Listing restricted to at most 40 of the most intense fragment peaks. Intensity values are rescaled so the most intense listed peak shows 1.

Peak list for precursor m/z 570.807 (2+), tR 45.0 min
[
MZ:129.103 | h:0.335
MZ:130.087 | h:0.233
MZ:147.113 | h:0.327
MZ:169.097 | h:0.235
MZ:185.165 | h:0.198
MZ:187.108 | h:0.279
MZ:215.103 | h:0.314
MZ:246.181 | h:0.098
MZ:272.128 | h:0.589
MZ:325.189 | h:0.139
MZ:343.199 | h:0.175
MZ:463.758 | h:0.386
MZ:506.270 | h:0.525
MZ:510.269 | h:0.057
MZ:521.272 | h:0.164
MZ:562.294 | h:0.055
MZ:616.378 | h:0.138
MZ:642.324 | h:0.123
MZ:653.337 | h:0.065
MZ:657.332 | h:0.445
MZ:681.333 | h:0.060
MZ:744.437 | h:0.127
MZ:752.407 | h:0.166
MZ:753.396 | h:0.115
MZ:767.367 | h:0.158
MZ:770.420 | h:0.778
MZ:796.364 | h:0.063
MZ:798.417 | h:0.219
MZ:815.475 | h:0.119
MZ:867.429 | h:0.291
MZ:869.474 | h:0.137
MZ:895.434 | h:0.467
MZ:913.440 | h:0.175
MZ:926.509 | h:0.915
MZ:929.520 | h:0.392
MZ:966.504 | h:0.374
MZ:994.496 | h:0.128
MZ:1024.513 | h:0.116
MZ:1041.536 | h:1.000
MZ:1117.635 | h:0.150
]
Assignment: no confident match
Measured neutral mass: 1139.599 Da

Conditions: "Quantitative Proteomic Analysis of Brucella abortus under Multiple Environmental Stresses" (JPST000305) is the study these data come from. Species: Brucella abortus. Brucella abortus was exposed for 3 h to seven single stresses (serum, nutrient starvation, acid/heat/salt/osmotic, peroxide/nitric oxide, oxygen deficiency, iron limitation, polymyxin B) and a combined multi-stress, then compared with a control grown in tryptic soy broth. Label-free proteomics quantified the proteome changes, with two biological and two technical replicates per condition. Sample conditions: strain: 104-M; material: cells. Enzymatic digestion was performed using trypsin. The instrument in this experiment was Q Exactive.